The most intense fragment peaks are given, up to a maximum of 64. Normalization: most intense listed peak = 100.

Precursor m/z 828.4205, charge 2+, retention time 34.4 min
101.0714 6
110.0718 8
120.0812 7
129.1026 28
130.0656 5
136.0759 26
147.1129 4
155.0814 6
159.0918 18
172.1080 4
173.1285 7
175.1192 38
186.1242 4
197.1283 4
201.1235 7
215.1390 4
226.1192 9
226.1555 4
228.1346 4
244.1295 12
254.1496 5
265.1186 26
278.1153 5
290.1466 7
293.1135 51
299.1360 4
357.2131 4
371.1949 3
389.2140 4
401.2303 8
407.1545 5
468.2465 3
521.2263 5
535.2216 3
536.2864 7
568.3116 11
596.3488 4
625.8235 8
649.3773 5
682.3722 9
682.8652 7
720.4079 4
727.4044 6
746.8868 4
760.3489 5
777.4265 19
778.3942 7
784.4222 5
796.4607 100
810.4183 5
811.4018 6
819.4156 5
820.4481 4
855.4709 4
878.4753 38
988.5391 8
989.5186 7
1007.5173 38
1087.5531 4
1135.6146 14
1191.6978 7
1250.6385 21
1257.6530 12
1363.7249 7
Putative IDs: {"YEIDKETGALFVDR": "confident, 99%"}
Modifications: none | Intensity explained: 52% | Measured neutral mass: 1654.826 Da
Interpreted peaks: Imm-F (120.0812) | Imm-Y (136.0759) | y1 (175.1192) | internal DK (244.1295) | a2 (265.1186) | y2 (290.1466) | b2 (293.1135) | internal IDK (357.2131) | y3 (389.2140) | b4 (521.2263) | y4 (536.2864) | y10 2+ (568.3116) | y11 2+ (625.8235) | y12 2+ (682.3722) | y6 (720.4079) | y13 2+ (746.8868) | b6-H2O (760.3489) | y7 (777.4265) | prec-H2O 2+ (819.4156) | y8 (878.4753) | y9 (1007.5173) | y10 (1135.6146) | y11 (1250.6385) | y12 (1363.7249)

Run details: The enzyme used for digestion was trypsin. The measurements were made on Q Exactive.